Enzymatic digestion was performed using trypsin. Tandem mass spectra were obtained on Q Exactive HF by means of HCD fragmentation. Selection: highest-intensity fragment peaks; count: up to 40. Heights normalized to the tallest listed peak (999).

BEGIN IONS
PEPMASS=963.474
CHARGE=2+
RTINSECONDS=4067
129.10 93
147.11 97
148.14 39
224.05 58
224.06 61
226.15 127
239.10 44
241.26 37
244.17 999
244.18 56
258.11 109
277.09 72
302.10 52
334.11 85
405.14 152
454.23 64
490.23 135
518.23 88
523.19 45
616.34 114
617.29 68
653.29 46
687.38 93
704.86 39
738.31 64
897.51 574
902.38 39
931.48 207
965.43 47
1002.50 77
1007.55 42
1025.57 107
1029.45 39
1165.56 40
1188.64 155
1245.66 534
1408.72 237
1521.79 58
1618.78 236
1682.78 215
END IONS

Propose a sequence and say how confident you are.
AGEM[Oxidation]LYGYQPLATRDPK
Estimated probability: 0.99

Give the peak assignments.
y1-H2O 129.10 | y1 147.11 | y2-H2O 226.15 | y2 244.17 | b3 258.11 | int. EM[Oxidation] 277.09 | int. GEM[Oxidation] 334.11 | b4 405.14 | b5-CH4SO 454.23 | a5 490.23 | b5 518.23 | y5 616.34 | b6-CH4SO 617.29 | y6 687.38 | y12²⁺ 704.86 | b7 738.31 | y8 897.51 | precursor-CH4SO²⁺ 931.48 | b9-CH4SO 965.43 | y9-H2O 1007.55 | y9 1025.57 | y10 1188.64 | y11 1245.66 | y12 1408.72 | y13 1521.79 | b15-CH4SO 1618.78 | b15 1682.78

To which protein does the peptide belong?
Allene oxide synthase, chloroplastic (CYP74A, Q96242, Arabidopsis thaliana), residues 412 to 428 (shared; other genes: 3).

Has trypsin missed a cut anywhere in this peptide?
The count is 1, after R14.